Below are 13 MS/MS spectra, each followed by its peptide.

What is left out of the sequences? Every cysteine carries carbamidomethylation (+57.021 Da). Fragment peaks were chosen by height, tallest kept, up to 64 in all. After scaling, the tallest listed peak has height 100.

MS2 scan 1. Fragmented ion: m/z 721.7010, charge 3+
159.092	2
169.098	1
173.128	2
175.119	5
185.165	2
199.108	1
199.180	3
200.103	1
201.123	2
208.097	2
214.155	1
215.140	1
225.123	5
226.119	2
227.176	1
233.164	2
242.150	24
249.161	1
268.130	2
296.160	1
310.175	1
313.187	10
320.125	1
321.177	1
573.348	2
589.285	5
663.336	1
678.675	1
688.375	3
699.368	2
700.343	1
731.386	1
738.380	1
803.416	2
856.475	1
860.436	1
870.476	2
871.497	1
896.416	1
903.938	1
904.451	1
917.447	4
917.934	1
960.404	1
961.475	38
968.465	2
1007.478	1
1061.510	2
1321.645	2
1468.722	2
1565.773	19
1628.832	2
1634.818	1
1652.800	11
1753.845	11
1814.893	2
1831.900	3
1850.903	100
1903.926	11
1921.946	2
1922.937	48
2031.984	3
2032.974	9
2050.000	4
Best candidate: IQAPTSPFFLGSNDDRLER - almost certain, 99%
Mods: none
Matched intensity: 71%
What each peak is:
| m/z | ion |
|---|---|
| 1850.90 | y16 |
| 961.48 | y17^2 |
| 242.15 | b2 |
| 1565.77 | y13 |
| 1652.80 | y14 |
| 1903.93 | y17-H2O |
| 1753.85 | y15 |
| 313.19 | b3 |
| 2032.97 | y18-NH3 |
| 225.12 | b2-NH3 |
| 175.12 | y1 |
| 2050.00 | y18 |
| 917.45 | y7 |
| 2031.98 | y18-H2O |
| 688.38 | y5 |
| 573.35 | y4 |
| 1921.95 | y17 |
| 1061.51 | y9 |
| 1468.72 | y12 |
| 1321.65 | y11 |
| 200.10 | int. QA |
| 214.16 | a2 |
| 169.10 | int. AP |
| 296.16 | b3-NH3 |
| 199.11 | int. PT |

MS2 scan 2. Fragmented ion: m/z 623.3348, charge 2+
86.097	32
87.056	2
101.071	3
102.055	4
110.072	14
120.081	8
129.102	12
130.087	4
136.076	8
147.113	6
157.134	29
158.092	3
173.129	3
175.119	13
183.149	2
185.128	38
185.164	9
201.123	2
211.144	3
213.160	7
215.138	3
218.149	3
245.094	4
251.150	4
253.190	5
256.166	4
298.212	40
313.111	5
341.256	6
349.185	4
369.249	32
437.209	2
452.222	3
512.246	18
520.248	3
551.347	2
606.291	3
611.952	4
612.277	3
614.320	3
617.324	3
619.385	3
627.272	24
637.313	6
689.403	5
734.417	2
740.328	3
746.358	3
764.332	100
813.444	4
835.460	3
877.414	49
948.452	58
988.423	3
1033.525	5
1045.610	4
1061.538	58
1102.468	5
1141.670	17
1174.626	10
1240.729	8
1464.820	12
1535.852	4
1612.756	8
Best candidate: ALLAIHDYSSR - almost certain, 99%
Mods: none
Matched intensity: 72%
What each peak is:
| m/z | ion |
|---|---|
| 764.33 | y6 |
| 948.45 | y8 |
| 1061.54 | y9 |
| 877.41 | y7 |
| 298.21 | b3 |
| 185.13 | b2 |
| 369.25 | b4 |
| 86.10 | immonium L/I |
| 157.13 | a2 |
| 627.27 | y5 |
| 512.25 | y4 |
| 110.07 | immonium H |
| 175.12 | y1 |
| 1174.63 | y10 |
| 136.08 | immonium Y |
| 341.26 | a4 |
| 251.15 | int. IH |
| 349.19 | y3 |
| 158.09 | y1-NH3 |
| 734.42 | b7 |

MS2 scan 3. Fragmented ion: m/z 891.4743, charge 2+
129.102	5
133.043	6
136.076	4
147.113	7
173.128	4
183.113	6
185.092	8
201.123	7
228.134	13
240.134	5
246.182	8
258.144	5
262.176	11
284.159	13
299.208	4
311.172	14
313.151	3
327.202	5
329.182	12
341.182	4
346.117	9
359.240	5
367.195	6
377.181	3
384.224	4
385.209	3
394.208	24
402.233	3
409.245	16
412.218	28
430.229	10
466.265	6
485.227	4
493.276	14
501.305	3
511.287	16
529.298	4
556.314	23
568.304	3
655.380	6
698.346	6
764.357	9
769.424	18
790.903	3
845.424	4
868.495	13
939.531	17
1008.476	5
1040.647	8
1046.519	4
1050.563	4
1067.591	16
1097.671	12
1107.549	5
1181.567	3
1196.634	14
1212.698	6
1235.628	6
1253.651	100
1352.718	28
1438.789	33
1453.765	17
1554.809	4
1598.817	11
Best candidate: AGVTTVGEQAVNVFYVK - almost certain, 99%
Mods: none
Matched intensity: 64%
What each peak is:
| m/z | ion |
|---|---|
| 1253.65 | y11 |
| 412.22 | b5-H2O |
| 1352.72 | y12 |
| 556.31 | y4 |
| 769.42 | y6 |
| 1453.77 | y13 |
| 939.53 | y8 |
| 511.29 | b6-H2O |
| 409.25 | y3 |
| 1067.59 | y9 |
| 311.17 | b4-H2O |
| 1196.63 | y10 |
| 228.13 | b3 |
| 868.50 | y7 |
| 329.18 | b4 |
| 430.23 | b5 |
| 246.18 | y2 |
| 201.12 | int. VT |
| 147.11 | y1 |
| 183.11 | int. VT-H2O |
| 655.38 | y5 |
| 129.10 | y1-H2O |
| 240.13 | int. GVT-H2O |
| 258.14 | int. GVT |
| 384.22 | int. AVNV |
| 136.08 | immonium Y |
| 173.13 | int. VT-CO |
| 1554.81 | y14 |
| 529.30 | b6 |
| 1050.56 | y9-NH3 |
| 402.23 | a5 |
| 501.31 | a6 |
| 568.30 | b7-H2O |

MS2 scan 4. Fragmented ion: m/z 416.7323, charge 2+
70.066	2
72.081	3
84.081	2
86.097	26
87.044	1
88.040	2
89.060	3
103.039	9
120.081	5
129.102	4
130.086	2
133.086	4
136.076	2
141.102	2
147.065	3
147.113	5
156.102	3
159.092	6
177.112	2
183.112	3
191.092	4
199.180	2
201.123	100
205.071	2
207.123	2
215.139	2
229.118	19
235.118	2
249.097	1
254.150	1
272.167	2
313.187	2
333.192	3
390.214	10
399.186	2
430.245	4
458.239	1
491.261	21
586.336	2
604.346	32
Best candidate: DIITGWK - almost certain, 99%
Mods: none
Matched intensity: 78%
What each peak is:
| m/z | ion |
|---|---|
| 201.12 | a2 |
| 604.35 | y5 |
| 86.10 | immonium L/I |
| 491.26 | y4 |
| 229.12 | b2 |
| 390.21 | y3 |
| 159.09 | immonium W |
| 147.11 | y1 |
| 129.10 | y1-H2O |
| 333.19 | y2 |
| 215.14 | int. IT |
| 88.04 | a1 |
| 130.09 | y1-NH3 |
| 84.08 | immonium K-NH3 |
| 586.34 | y5-H2O |
| 458.24 | int. ITGW |

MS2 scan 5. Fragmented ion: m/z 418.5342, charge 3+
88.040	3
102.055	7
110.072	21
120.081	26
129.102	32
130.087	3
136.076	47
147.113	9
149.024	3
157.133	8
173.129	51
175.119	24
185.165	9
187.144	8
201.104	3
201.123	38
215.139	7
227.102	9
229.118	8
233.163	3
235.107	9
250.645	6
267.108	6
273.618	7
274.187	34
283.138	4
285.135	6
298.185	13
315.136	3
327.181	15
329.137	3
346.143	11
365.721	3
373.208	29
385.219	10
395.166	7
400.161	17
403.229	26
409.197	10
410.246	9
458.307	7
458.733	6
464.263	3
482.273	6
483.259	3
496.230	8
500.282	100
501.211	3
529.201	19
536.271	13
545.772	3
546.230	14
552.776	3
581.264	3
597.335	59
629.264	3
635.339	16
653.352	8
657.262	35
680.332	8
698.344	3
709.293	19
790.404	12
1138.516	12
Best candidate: DFHEQPPEVR - almost certain, 99%
Mods: none
Matched intensity: 53%
What each peak is:
| m/z | ion |
|---|---|
| 500.28 | y4 |
| 597.34 | y5 |
| 201.12 | int. EV-CO |
| 657.26 | b5 |
| 274.19 | y2 |
| 120.08 | immonium F |
| 403.23 | y3 |
| 175.12 | y1 |
| 110.07 | immonium H |
| 529.20 | b4 |
| 400.16 | b3 |
| 385.22 | y3-H2O |
| 227.10 | int. PE |
| 235.11 | a2 |
| 229.12 | int. EV |
| 102.06 | immonium E |
| 395.17 | int. HEQ |
| 267.11 | int. HE |
| 250.65 | y4^2 |
| 482.27 | y4-H2O |
| 285.14 | int. FH |
| 483.26 | y4-NH3 |
| 88.04 | a1 |
| 501.21 | a4 |
| 629.26 | a5 |
| 329.14 | b5^2 |

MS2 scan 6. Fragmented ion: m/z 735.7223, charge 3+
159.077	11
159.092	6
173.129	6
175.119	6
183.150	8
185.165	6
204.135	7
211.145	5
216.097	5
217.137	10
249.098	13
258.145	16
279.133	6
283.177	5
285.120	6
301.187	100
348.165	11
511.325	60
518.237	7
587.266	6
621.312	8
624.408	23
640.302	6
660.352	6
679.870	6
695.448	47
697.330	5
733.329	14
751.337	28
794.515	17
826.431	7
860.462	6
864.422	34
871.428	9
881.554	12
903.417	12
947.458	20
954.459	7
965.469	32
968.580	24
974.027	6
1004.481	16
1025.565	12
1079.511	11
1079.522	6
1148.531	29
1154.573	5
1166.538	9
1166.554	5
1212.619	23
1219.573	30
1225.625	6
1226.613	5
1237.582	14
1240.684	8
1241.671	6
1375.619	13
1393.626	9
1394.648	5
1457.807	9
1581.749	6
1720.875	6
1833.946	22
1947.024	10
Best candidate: [Gln->pyro-Glu]-QHVSTSQLTGGSASSVALPLPGK - almost certain, 99%
Mods: cyclisation to pyroglutamate on the N-terminus
Matched intensity: 71%
What each peak is:
| m/z | ion |
|---|---|
| 301.19 | y3 |
| 511.33 | y5 |
| 695.45 | y7 |
| 864.42 | b8 |
| 965.47 | b9 |
| 1219.57 | b13-H2O |
| 1148.53 | b12-H2O |
| 751.34 | b7 |
| 968.58 | y10 |
| 624.41 | y6 |
| 947.46 | b9-H2O |
| 794.52 | y8 |
| 258.15 | int. SVA |
| 1004.48 | b10-H2O |
| 733.33 | b7-H2O |
| 1237.58 | b13 |
| 249.10 | b2 |
| 881.55 | y9 |
| 348.17 | b3 |
| 159.08 | int. TG |
| 1079.51 | b11 |
| 1166.54 | b12 |
| 1393.63 | b15-H2O |
| 183.15 | int. LP-CO |
| 1240.68 | y14 |
| 518.24 | b5-H2O |
| 204.14 | y2 |
| 1581.75 | b17 |
| 216.10 | int. SQ |
| 283.18 | y3-H2O |
| 211.15 | int. LP |

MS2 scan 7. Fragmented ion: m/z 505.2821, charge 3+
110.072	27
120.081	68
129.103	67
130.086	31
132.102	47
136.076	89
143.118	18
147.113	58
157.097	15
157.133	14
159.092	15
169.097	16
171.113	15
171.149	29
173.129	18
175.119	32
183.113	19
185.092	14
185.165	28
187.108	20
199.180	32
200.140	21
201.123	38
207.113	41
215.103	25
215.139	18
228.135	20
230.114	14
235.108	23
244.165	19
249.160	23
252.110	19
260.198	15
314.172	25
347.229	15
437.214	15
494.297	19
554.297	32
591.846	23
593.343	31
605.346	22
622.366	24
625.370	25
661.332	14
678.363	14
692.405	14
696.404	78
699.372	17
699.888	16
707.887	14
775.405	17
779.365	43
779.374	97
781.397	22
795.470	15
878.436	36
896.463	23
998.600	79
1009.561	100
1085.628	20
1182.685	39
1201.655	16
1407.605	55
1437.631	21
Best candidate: VVNHLDTIQFSIK - almost certain, 99%
Mods: none
Matched intensity: 22%
What each peak is:
| m/z | ion |
|---|---|
| 120.08 | immonium F |
| 129.10 | y1-H2O |
| 147.11 | y1 |
| 130.09 | y1-NH3 |
| 171.15 | a2 |
| 110.07 | immonium H |
| 622.37 | y5 |
| 494.30 | y4 |
| 699.37 | y12-NH3^2 |
| 1201.66 | y10 |
| 347.23 | y3 |
| 260.20 | y2 |
| 707.89 | y12^2 |
| 661.33 | b6-NH3 |
| 678.36 | b6 |

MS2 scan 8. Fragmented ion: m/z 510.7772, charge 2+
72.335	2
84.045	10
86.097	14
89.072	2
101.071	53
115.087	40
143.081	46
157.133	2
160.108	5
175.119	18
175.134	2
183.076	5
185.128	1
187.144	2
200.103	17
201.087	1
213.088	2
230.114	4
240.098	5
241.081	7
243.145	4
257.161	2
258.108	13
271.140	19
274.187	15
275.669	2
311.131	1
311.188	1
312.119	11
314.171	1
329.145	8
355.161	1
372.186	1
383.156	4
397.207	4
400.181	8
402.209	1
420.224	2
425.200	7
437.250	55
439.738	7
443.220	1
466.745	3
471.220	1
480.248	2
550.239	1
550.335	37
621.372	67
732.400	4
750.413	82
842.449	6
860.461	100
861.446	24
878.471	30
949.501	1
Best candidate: AAQEALYVR - almost certain, 99%
Mods: none
Matched intensity: 92%
What each peak is:
| m/z | ion |
|---|---|
| 860.46 | y7-H2O |
| 750.41 | y6 |
| 621.37 | y5 |
| 437.25 | y3 |
| 101.07 | immonium Q |
| 143.08 | b2 |
| 115.09 | a2 |
| 550.34 | y4 |
| 878.47 | y7 |
| 861.45 | y7-NH3 |
| 271.14 | b3 |
| 175.12 | y1 |
| 200.10 | int. AQ |
| 274.19 | y2 |
| 86.10 | immonium L/I |
| 258.11 | int. QE |
| 84.05 | immonium E-H2O |
| 329.15 | int. AQE |
| 400.18 | b4 |
| 439.74 | y7^2 |
| 183.08 | int. EA-H2O |
| 240.10 | int. QE-H2O |
| 243.15 | a3 |
| 230.11 | int. QE-CO |
| 732.40 | y6-H2O |
| 383.16 | b4-NH3 |
| 466.75 | y8-NH3^2 |
| 157.13 | int. AL-CO |
| 257.16 | y2-NH3 |
| 420.22 | y3-NH3 |
| 275.67 | y4^2 |
| 185.13 | int. AL |
| 311.19 | y5^2 |
| 372.19 | a4 |
| 201.09 | int. EA |
| 471.22 | b5 |
| 949.50 | y8 |
| 314.17 | int. EAL |

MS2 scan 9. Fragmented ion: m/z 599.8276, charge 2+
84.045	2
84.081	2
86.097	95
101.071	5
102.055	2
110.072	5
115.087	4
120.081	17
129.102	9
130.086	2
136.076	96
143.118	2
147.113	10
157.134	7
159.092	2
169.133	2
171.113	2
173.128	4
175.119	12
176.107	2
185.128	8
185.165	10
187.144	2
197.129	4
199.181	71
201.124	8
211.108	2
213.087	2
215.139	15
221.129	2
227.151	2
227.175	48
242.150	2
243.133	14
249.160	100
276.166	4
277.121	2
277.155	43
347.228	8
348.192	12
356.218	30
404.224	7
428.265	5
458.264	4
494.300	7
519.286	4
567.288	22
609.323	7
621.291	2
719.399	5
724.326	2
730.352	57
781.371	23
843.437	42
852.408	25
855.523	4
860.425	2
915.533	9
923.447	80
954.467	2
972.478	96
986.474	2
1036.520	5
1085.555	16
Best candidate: ILEIYYQTR - almost certain, 99%
Mods: none
Matched intensity: 71%
What each peak is:
| m/z | ion |
|---|---|
| 249.16 | int. IY-CO |
| 136.08 | immonium Y |
| 972.48 | y7 |
| 86.10 | immonium L/I |
| 199.18 | a2 |
| 730.35 | y5 |
| 227.18 | b2 |
| 277.16 | int. IY |
| 843.44 | y6 |
| 356.22 | b3 |
| 567.29 | y4 |
| 1085.56 | y8 |
| 215.14 | int. LE-CO |
| 243.13 | int. LE |
| 175.12 | y1 |
| 404.22 | y3 |
| 101.07 | immonium Q |
| 276.17 | y2 |
| 84.05 | immonium E-H2O |
| 102.06 | immonium E |
| 954.47 | y7-H2O |

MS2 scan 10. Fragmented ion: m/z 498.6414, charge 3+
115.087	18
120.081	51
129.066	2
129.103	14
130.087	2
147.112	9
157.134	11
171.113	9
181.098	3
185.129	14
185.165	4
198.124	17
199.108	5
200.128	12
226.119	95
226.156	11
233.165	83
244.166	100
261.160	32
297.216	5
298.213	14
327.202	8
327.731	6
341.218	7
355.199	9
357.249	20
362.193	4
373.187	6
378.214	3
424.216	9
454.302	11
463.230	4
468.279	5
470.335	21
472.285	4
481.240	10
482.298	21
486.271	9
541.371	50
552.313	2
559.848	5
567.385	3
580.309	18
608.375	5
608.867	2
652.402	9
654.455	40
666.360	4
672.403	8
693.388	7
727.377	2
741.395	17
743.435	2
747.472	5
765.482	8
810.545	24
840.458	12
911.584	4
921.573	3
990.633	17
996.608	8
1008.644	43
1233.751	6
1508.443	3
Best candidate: IFPQPTGVLALLPK - almost certain, 99%
Mods: none
Matched intensity: 84%
What each peak is:
| m/z | ion |
|---|---|
| 244.17 | y2 |
| 226.12 | int. PQ |
| 233.17 | a2 |
| 120.08 | immonium F |
| 541.37 | y5 |
| 1008.64 | y10 |
| 654.46 | y6 |
| 261.16 | b2 |
| 810.55 | y8 |
| 470.34 | y4 |
| 357.25 | y3 |
| 580.31 | int. PQPTGV |
| 741.40 | b7 |
| 990.63 | y10-H2O |
| 198.12 | int. PQ-CO |
| 129.10 | y1-H2O |
| 185.13 | int. LA |
| 298.21 | int. LAL |
| 840.46 | b8 |
| 226.16 | y2-H2O |
| 157.13 | int. LA-CO |
| 481.24 | int. PQPTG |
| 147.11 | y1 |
| 486.27 | b4 |
| 355.20 | int. PTGV |
| 171.11 | int. PT-CO |
| 424.22 | int. PQPT |
| 341.22 | int. GVLA |
| 373.19 | int. FPQ |
| 327.73 | y6^2 |
| 1233.75 | y12 |
| 608.38 | y12-H2O^2 |
| 559.85 | y11-H2O^2 |
| 468.28 | int. PTGVL |
| 199.11 | int. PT |
| 911.58 | y9 |
| 666.36 | b6-H2O |
| 181.10 | int. PT-H2O |
| 608.87 | y12-NH3^2 |
| 130.09 | y1-NH3 |

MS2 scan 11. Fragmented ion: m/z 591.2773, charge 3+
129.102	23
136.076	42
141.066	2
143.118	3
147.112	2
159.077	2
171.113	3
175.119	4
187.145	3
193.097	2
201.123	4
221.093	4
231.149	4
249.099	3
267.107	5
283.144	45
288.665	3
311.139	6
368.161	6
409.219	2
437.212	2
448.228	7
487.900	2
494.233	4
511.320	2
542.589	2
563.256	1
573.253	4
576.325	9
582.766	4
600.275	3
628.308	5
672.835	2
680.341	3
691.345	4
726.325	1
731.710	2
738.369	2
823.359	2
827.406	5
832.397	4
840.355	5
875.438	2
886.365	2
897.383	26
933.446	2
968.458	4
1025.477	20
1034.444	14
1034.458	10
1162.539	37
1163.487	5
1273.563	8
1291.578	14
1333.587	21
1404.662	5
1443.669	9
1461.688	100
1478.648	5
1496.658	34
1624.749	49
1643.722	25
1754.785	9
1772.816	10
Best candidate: FYGIEHGGGYDSWRK - almost certain, 99%
Mods: none
Matched intensity: 63%
What each peak is:
| m/z | ion |
|---|---|
| 1461.69 | y13 |
| 1624.75 | y14 |
| 283.14 | a2 |
| 136.08 | immonium Y |
| 1162.54 | y10 |
| 129.10 | y1-H2O |
| 1025.48 | y9 |
| 1291.58 | y11 |
| 576.33 | y4 |
| 1443.67 | y13-H2O |
| 1273.56 | y11-H2O |
| 311.14 | b2 |
| 368.16 | b3 |
| 1404.66 | y12 |
| 267.11 | int. EH |
| 691.35 | y5 |
| 221.09 | int. YG |
| 573.25 | y10-NH3^2 |
| 968.46 | y8 |
| 143.12 | int. GI-CO |
| 171.11 | int. GI |
| 249.10 | int. EH-H2O |
| 288.67 | y4^2 |
| 437.21 | int. GIEH |
| 193.10 | int. YG-CO |
| 487.90 | y13^3 |
| 147.11 | y1 |

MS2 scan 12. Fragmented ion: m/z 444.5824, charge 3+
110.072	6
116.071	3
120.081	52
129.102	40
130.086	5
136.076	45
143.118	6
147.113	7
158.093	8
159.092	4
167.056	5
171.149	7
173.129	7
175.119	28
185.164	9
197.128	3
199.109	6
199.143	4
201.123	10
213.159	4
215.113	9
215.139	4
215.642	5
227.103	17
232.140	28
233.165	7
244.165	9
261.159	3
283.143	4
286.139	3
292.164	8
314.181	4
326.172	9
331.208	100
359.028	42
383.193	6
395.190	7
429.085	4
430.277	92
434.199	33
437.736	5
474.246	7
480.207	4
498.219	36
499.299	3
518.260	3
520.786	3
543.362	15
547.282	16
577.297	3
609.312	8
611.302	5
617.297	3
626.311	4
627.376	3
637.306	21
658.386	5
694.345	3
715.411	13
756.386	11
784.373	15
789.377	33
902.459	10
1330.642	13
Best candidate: YKPEVGDIVVGR - almost certain, 98%
Mods: none
Matched intensity: 58%
What each peak is:
| m/z | ion |
|---|---|
| 331.21 | y3 |
| 430.28 | y4 |
| 136.08 | immonium Y |
| 498.22 | int. PEVGD |
| 789.38 | b7 |
| 232.14 | y2 |
| 175.12 | y1 |
| 227.10 | int. PE |
| 543.36 | y5 |
| 715.41 | y7 |
| 902.46 | b8 |
| 215.11 | y2-NH3 |
| 326.17 | int. PEV |
| 185.16 | int. IV-CO |
| 292.16 | b2 |
| 158.09 | y1-NH3 |
| 395.19 | b7^2 |
| 171.15 | int. VV-CO |
| 199.11 | int. PE-CO |
| 383.19 | int. PEVG |
| 658.39 | y6 |
| 611.30 | int. PEVGDI |
| 215.64 | y4^2 |
| 314.18 | y3-NH3 |
| 199.14 | int. VV |
| 213.16 | int. IV |
| 518.26 | b4 |
| 286.14 | int. EVG |
| 520.79 | y10^2 |

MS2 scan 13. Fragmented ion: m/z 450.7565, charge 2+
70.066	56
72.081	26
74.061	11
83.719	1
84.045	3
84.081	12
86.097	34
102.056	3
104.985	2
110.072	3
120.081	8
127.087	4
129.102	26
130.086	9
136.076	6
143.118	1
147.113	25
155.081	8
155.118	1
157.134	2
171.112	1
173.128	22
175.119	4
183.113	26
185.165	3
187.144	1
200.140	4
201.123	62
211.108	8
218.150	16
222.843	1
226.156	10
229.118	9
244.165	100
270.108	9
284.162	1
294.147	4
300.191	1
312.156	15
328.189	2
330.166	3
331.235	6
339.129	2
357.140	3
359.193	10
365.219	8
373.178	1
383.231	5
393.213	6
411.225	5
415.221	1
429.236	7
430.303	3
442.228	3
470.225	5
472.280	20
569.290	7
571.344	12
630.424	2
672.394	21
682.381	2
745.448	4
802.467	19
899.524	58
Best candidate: EVTVIDPK - almost certain, 99%
Mods: none
Matched intensity: 65%
What each peak is:
| m/z | ion |
|---|---|
| 244.17 | y2 |
| 201.12 | a2 |
| 70.07 | immonium P |
| 86.10 | immonium L/I |
| 72.08 | immonium V |
| 129.10 | y1-H2O |
| 147.11 | y1 |
| 672.39 | y6 |
| 472.28 | y4 |
| 312.16 | b3-H2O |
| 571.34 | y5 |
| 84.08 | immonium K-NH3 |
| 74.06 | immonium T |
| 359.19 | y3 |
| 226.16 | y2-H2O |
| 229.12 | b2 |
| 130.09 | y1-NH3 |
| 211.11 | b2-H2O |
| 429.24 | b4 |
| 411.23 | b4-H2O |
| 84.05 | immonium E-H2O |
| 330.17 | b3 |
| 102.06 | a1 |
| 328.19 | y6-NH3^2 |
| 300.19 | int. VTV |

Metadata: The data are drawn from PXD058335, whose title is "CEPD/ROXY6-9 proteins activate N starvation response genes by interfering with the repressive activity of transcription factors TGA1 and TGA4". Biological source: Arabidopsis thaliana. The protein sample was treated with trypsin for digestion. Acquisition instrument: Q Exactive HF. Fragments with a clear isotope pattern were recalculated as singly charged ions.